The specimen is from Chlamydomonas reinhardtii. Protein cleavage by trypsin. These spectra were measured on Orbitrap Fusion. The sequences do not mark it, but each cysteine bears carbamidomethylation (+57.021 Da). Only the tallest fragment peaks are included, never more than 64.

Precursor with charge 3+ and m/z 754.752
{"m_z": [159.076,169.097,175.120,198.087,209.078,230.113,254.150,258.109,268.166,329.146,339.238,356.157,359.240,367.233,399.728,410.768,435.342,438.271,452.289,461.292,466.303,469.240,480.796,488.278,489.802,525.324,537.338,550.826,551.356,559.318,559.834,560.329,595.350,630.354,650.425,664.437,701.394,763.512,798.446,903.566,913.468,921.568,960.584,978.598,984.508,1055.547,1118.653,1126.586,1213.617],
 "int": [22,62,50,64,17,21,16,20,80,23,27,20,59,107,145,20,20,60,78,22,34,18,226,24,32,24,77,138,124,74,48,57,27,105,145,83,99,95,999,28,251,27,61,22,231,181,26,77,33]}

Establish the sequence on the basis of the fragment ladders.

The uncharged mass of the precursor at m/z 754.752 (3+) is 2261.234 Da.

For the y series, read from the C-terminus and start from water plus a proton (19.018):
y1 175.120: +156.102 = R
y3 359.240: +184.120 = a gap (could be A + L/I, in either order)
y4 488.278: +129.038 = E
y5 559.318: +71.040 = A
y6 630.354: +71.036 = A
y7 701.394: +71.040 = A
y8 798.446: +97.052 = P
y9 913.468: +115.022 = D
y10 984.508: +71.040 = A
y11 1055.547: +71.039 = A
y12 1126.586: +71.039 = A
y13 1213.617: +87.031 = S
From the end of the y ladder to the whole peptide (MH+): 1048.62 = an unassigned stretch

The b ladder begins at 1.007 (a proton) and is read from the N-terminus:
b ion 268.166: +267.159 = an unassigned stretch
b ion 367.233: +99.067 = V
b ion 466.303: +99.070 = V
b ion 537.338: +71.035 = A
b ion 650.425: +113.087 = L/I
b ion 763.512: +113.087 = L/I
b ion 921.568: +158.056 = a gap (could be A + S, or G + T, in either order)
b ion 978.598: +57.030 = G

Given the precursor mass, the b ion at 978.598 and the y ion at 1213.617 break bonds that are 71.03 apart: A

Sequence with mass gaps: [267.159 Da]VVALL[158.056 Da]GASAAADPAAAE[184.120 Da]R. L = Leu or Ile.

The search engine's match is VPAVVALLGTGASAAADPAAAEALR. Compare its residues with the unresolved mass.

The gap of 267.159 is VPA, calculated 267.158.
The gap of 158.056 is GT, calculated 158.069.
The gap of 184.120 is AL, calculated 184.121.
Whole peptide: calculated 2261.238 Da, measured 2261.234.

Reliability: 99%
Ion assignments:
- internal GT, 159.076
- internal PA, 169.097
- y1, 175.120
- internal TGA, 230.113
- internal AAD, 258.109
- b3, 268.166
- internal AAAD, 329.146
- a4, 339.238
- y3, 359.240
- b4, 367.233
- y8++, 399.728
- internal PAVVA, 438.271
- b5, 466.303
- y4, 488.278
- b6, 537.338
- internal PAVVAL, 551.356
- y5, 559.318
- y6, 630.354
- b7, 650.425
- y7, 701.394
- b8, 763.512
- y8, 798.446
- b10-H2O, 903.566
- y9, 913.468
- b10, 921.568
- b11-H2O, 960.584
- b11, 978.598
- y10, 984.508
- y11, 1055.547
- b13-H2O, 1118.653
- y12, 1126.586
- y13, 1213.617